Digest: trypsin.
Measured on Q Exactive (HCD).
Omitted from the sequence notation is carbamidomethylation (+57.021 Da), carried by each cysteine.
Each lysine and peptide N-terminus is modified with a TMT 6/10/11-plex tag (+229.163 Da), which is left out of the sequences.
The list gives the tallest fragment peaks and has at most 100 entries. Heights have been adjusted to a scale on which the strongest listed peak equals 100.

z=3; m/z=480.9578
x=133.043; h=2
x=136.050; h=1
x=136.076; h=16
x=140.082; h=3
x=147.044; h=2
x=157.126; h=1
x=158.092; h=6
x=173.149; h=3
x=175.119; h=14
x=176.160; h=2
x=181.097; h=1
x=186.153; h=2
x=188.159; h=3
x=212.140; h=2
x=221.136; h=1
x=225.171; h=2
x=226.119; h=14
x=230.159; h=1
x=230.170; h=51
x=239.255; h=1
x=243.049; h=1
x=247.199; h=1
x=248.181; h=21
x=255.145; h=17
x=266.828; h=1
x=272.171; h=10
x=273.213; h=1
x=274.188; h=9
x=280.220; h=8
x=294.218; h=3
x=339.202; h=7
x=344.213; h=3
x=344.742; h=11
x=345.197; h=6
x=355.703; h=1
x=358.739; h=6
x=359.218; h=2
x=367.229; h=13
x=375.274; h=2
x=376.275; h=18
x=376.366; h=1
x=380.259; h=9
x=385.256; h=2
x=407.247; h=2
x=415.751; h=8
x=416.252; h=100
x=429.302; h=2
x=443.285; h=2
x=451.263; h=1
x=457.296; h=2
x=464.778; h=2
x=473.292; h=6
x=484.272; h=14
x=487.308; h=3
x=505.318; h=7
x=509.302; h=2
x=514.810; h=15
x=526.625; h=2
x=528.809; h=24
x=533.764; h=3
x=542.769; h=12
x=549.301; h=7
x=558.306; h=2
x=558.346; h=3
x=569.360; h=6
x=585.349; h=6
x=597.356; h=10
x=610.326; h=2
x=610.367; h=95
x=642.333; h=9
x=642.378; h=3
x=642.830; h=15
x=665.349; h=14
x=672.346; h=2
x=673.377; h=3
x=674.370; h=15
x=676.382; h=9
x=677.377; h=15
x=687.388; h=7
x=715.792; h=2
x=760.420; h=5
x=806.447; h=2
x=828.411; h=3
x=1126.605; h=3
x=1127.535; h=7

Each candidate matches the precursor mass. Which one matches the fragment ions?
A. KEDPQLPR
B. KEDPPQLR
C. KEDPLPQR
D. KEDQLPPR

(A)
Number of matched b and y ions: 10 for A, 6 for B, 6 for C and 7 for D.

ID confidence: firm
Fragment ions: {"158.092": "y1-NH3+", "175.119": "y1+", "230.170": "whole tag", "255.145": "y2-NH3+", "272.171": "y2+", "294.218": "b1++", "339.202": "int. PQL", "358.739": "b2++", "385.256": "y3+", "407.247": "b3-H2O++", "416.252": "b3++", "464.778": "b4++", "528.809": "b5++", "585.349": "b6++", "610.367": "y5+"}